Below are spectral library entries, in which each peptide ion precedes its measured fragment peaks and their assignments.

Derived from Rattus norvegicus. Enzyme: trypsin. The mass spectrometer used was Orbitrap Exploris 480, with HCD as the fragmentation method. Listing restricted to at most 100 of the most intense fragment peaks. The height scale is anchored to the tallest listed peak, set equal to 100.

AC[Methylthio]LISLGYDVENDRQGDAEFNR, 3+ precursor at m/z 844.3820
110.071 13
120.081 22 immonium F
129.102 15
136.075 7 immonium Y
147.112 8
159.091 4
175.119 15 y1
193.046 8 a2
197.128 6
199.180 8
201.124 14 internal-IS
215.140 10
221.041 22 b2
225.124 4
229.118 12 internal-VE
234.144 5
243.133 5
244.164 5
254.151 10
256.129 7
257.137 4
258.144 4 internal-SLG
285.134 5
289.105 4
303.177 5
334.125 38 b3
403.146 11
416.261 5
419.214 6 a4
421.159 5
423.188 5
441.199 7
447.207 5 b4
459.202 4
493.778 7
494.273 4
516.229 9 b5-H2O
531.292 13
532.288 5
534.247 6 b5
546.765 9 y9++
555.298 4
572.307 4
636.313 15 y5
644.373 10
657.340 4
661.299 4 y11++
718.369 5
757.457 5
758.461 7
775.353 18 y13++
826.408 7
832.875 12 y14++
834.925 9
835.416 10
835.906 6
886.484 5
912.445 4
914.400 19 y15++
934.410 6
942.909 86 y16++
944.430 5
947.485 5
959.396 5
986.554 28
999.451 39 y17++
1001.551 10
1023.549 5
1033.965 4 y18-H2O++
1034.460 9 y18-NH3++
1042.514 6
1042.973 100 y18++
1044.439 10
1046.533 6
1057.579 8
1066.550 6
1067.558 6
1092.506 4 y9
1098.554 4
1099.521 30 y19++
1100.496 12
1112.626 5
1114.583 15
1115.591 25
1152.641 6
1156.055 5 y20++
1201.552 4
1204.659 5
1227.666 6
1228.656 7
1231.625 5
1305.720 9
1318.636 8
1319.628 9
1329.722 5
1403.773 4
1404.743 4
1443.764 5
1444.734 5
1449.611 4
Reliability: 99%